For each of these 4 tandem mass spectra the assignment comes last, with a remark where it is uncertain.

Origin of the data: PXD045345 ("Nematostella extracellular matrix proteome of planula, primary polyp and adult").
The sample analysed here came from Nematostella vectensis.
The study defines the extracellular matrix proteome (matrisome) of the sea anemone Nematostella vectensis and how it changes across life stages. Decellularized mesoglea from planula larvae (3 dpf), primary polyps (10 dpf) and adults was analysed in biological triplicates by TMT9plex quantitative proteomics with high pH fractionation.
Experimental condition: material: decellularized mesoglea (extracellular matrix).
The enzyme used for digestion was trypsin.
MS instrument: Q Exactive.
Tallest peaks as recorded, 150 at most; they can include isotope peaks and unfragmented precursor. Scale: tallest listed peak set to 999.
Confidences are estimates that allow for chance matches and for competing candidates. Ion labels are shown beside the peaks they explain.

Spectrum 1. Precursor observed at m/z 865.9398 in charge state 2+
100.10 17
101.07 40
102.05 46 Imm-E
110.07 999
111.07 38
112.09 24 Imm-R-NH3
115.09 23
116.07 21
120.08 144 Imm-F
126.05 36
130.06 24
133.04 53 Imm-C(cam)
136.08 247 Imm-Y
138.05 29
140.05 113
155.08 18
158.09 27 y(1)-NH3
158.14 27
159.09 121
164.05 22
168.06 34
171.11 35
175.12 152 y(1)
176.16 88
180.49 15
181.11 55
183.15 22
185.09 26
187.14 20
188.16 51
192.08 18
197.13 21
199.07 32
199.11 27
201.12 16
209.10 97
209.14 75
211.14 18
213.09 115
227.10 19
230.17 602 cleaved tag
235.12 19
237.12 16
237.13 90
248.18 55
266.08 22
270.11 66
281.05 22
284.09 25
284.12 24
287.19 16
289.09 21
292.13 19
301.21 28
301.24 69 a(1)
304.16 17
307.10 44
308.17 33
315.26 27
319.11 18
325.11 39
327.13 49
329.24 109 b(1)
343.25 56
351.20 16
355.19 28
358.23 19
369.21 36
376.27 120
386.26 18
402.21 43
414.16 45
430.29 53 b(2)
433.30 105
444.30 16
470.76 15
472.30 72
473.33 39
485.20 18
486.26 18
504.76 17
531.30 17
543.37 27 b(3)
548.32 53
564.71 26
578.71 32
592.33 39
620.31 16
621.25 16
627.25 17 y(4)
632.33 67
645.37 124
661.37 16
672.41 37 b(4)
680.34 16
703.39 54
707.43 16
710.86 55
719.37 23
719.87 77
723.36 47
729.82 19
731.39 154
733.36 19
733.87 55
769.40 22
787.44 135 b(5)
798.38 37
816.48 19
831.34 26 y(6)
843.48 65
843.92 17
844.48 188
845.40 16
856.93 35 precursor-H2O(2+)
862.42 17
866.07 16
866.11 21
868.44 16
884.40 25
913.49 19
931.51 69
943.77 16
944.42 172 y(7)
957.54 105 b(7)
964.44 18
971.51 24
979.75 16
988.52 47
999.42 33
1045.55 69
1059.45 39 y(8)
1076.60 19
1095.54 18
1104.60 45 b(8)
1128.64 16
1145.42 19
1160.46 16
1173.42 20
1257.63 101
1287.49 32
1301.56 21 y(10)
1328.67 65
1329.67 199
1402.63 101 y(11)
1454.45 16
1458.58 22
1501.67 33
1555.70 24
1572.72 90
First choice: [+229.1629]-VTLEDIGFYQ[+0.9840]C[+57.0215]R [90%]
Mods: a TMT 6/10/11-plex tag on the N-terminus, deamidation on Q10 and carbamidomethylation on C11
Chemical formula: C74[13C]4H120N17[15N]O24S
Explained intensity: 27%
Order taken from the database: Y9-C11

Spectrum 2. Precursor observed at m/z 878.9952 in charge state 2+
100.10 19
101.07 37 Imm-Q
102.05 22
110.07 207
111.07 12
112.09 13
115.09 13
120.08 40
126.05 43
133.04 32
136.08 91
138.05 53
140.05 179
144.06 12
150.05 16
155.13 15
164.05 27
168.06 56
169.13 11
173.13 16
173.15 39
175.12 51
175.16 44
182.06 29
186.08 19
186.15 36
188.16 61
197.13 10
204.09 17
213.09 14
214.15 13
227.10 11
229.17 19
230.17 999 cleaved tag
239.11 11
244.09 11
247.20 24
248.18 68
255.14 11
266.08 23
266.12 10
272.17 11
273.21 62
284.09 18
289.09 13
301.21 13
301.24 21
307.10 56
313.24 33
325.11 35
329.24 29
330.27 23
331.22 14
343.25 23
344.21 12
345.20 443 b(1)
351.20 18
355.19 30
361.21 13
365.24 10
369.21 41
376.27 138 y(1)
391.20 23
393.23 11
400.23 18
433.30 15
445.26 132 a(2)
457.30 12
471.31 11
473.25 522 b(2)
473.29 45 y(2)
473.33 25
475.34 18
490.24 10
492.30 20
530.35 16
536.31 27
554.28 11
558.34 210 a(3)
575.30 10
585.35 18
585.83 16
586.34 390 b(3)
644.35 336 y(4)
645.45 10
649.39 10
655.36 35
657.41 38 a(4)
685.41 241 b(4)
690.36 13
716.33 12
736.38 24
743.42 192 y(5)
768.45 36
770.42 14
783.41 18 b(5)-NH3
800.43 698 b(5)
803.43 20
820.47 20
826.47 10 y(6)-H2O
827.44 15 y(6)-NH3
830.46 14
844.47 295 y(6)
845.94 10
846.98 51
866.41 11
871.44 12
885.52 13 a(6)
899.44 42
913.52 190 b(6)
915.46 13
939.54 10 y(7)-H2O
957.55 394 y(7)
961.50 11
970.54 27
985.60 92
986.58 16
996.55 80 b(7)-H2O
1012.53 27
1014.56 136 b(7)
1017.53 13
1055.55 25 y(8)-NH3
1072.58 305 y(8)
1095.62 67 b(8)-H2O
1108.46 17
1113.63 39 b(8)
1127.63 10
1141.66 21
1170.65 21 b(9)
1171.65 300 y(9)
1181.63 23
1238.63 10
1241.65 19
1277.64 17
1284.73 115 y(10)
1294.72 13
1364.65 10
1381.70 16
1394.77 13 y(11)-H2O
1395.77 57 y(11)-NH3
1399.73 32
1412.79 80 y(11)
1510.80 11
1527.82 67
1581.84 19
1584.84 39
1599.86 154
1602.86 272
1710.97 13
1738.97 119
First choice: [+229.1629]-DQIVDLTVGNN[-17.0265]K[+229.1629] [65%]; or [+229.1629]-DQIVDLTVGN[-17.0265]NK[+229.1629] [10%]
Same sequence; the site is what is uncertain.

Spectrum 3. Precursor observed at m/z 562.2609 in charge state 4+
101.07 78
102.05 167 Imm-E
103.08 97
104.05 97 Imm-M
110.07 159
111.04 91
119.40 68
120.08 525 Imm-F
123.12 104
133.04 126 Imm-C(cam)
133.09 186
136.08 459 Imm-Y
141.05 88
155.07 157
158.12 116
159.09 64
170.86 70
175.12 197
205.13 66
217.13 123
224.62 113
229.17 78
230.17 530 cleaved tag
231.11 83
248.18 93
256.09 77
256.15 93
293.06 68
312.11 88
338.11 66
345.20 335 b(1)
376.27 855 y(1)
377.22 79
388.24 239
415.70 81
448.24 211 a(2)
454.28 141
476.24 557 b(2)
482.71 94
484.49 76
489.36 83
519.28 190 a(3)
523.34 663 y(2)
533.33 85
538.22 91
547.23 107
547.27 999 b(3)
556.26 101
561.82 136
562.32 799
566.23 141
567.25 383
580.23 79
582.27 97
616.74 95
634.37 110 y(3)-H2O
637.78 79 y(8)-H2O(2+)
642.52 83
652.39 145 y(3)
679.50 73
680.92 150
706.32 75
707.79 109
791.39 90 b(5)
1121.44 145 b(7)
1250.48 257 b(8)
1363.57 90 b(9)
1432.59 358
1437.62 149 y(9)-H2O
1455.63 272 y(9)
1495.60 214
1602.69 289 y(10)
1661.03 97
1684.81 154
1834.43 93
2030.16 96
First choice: [+229.1629]-DMAPFYEELC[+57.0215]AEFK[+229.1629] with a calcium ion in place of two protons (+37.947 Da) (unlocalised) [90%]
Source protein: 26S proteasome non-ATPase regulatory subunit 6 (NEMVEDRAFT_v1g195005, A7SZN8)

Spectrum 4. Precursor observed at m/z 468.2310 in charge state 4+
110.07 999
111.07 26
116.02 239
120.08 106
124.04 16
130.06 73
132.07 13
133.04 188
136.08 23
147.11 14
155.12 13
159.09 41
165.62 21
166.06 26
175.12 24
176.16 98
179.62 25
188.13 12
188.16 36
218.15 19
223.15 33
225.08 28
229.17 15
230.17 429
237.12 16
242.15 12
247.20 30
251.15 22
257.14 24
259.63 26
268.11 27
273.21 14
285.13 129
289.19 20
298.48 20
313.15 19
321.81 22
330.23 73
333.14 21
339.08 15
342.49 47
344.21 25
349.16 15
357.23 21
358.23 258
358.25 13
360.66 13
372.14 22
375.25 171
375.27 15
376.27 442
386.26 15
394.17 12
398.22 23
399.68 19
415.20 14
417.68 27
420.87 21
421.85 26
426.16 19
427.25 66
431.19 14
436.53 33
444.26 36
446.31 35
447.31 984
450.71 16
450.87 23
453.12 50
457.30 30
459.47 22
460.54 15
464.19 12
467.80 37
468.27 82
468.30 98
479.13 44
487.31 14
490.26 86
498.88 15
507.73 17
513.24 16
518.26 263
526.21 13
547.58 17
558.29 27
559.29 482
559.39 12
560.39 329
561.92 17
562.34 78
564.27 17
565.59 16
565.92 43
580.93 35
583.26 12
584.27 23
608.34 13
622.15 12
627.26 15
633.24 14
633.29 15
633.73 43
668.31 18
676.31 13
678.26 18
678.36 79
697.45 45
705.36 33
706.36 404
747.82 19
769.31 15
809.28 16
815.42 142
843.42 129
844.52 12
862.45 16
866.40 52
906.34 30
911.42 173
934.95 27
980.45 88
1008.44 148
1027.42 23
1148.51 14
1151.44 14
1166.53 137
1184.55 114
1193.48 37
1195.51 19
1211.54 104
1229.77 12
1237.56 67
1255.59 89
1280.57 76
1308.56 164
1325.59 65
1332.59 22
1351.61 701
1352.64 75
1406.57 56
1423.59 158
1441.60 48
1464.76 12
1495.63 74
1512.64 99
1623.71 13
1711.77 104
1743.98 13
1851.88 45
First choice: unknown